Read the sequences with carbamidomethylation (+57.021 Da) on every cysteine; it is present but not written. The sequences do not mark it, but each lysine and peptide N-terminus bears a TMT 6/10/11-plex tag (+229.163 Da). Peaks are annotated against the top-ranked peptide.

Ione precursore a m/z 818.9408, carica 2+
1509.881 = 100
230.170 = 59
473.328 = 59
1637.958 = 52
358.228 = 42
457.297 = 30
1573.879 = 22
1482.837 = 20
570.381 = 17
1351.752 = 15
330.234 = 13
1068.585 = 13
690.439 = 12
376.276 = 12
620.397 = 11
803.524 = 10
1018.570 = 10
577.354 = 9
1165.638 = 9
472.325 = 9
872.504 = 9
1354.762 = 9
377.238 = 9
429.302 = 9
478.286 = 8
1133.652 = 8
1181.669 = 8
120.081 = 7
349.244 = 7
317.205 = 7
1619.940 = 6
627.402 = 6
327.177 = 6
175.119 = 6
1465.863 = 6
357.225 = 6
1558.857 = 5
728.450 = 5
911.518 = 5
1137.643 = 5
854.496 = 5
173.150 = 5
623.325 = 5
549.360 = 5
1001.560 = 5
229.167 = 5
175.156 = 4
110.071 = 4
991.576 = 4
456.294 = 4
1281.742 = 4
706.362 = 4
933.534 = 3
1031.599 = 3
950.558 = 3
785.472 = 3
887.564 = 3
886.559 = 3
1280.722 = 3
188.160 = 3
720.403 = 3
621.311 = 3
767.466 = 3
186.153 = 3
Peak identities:
y_1: 175.119
b_1: 377.238
b_2: 478.286
b_3: 577.354
b_4: 690.439
b_5: 803.524
b_6: 950.558
y_6-CH4SO: 623.325
b_6-CH4SO: 886.559
a_1: 349.244
a_3: 549.360
Imm-F: 120.081
tag ion: 230.170
b_6-CH4SO iso1: 887.564
First choice: FTVLLM[Oxidation]PNGPM[Oxidation]R, probability 0.90
Modifications: oxidation on M6 and oxidation on M11
Calculated mass: 1635.8680 Da
Matched intensity: 20%
Bond coverage: 7 of 11
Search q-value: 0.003
Source protein: Proliferation-associated protein 2G4 (PA2G4, Q9UQ80)
Protein's organism: Homo sapiens

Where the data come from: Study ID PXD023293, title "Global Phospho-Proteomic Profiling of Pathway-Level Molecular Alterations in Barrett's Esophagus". The sample under study is from Homo sapiens. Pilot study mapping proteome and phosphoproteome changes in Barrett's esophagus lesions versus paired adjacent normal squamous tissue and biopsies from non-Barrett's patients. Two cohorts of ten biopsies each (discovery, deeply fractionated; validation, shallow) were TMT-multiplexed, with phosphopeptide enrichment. Digestion protease: trypsin. Instrument used: Q Exactive HF-X. Note that fragments of known charge are reported as if singly charged.